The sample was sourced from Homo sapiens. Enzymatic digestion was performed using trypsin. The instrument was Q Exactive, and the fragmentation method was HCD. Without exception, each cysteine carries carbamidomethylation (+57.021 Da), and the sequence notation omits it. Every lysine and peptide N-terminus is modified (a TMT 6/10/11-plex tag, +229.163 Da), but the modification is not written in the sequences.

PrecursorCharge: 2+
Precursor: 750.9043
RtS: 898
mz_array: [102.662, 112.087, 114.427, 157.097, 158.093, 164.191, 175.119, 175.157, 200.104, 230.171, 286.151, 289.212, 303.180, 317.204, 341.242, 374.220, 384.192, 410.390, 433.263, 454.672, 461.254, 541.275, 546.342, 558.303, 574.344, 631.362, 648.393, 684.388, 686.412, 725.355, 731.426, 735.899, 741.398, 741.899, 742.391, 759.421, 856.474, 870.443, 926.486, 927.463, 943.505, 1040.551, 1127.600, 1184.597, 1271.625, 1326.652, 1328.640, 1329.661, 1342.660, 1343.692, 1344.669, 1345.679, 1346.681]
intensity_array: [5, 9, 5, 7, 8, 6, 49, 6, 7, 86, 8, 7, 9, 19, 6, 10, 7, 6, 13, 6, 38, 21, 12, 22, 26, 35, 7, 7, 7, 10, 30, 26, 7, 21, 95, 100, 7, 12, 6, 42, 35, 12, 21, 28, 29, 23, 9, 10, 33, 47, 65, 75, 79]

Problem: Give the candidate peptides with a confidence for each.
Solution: SGSLGQPSPSAQR
Probability: 0.99

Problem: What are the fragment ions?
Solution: 112.087 immonium R-NH3, 158.093 y1-NH3, 175.119 y1, 200.104 int. AQ, 230.171 intact tag, 286.151 y2-NH3, 289.212 a1, 303.180 y2, 317.204 b1, 374.220 b2, 433.263 a3, 461.254 b3, 541.275 y5-NH3, 546.342 a4, 558.303 y5, 574.344 b4, 631.362 b5, 725.355 y7-NH3, 731.426 a6, 741.398 b6-H2O, 741.899 precursor-H2O++, 742.391 y7, 759.421 b6, 856.474 b7, 870.443 y8, 926.486 b8-NH3, 927.463 y9, 943.505 b8, 1040.551 b9, 1127.600 b10, 1184.597 y12